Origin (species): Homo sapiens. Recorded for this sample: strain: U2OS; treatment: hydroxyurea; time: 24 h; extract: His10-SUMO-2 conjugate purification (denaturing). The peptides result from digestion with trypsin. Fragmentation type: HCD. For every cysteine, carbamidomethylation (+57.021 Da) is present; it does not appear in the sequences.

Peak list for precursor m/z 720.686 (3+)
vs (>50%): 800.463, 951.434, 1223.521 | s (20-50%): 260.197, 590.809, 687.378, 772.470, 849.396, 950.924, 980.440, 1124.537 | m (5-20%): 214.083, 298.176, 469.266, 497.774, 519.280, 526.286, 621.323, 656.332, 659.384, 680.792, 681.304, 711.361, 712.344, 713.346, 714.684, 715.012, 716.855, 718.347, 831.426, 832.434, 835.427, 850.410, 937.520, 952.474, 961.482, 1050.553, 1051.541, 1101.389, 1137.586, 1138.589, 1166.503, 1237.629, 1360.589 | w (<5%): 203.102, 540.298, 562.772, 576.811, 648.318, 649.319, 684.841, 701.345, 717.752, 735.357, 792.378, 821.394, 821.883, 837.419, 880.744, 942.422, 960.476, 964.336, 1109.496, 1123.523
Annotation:
mz,ion
260.197,y2
519.280,y5
648.318,y6
735.357,y7
792.378,y8
849.396,y9
980.440,y10
1109.496,y11
1166.503,y12
1223.521,y13
1360.589,y14
680.792,y14(2+)
687.378,b7
800.463,b8
937.520,b9
469.266,b9(2+)
497.774,b10(2+)
526.286,b11(2+)
590.809,b12(2+)
656.332,b13(2+)
684.841,b14(2+)
713.346,b15(2+)
821.394,b17(2+)
950.924,b20(2+)
942.422,b20-17(2+)
659.384,a7
772.470,a8
714.684,parent-18(3+)
715.012,parent-17(3+)
951.434,b20(2+) 13C
Putative peptide: RALTSSALHGGEMGGSESGDLK (confident, 99%)
Mods: none
Elemental formula: C87H146N28O34S
Calculated mass: 2159.0277 Da
Backbone bonds with an ion: 12 of 21
Protein: KAT8 regulatory NSL complex subunit 1 (KANSL1, Q7Z3B3)
Position in protein: 181-202
Neutral mass: 2159.036 Da
Stretches of unproven order: R1-A7, S18-D20, L21-K22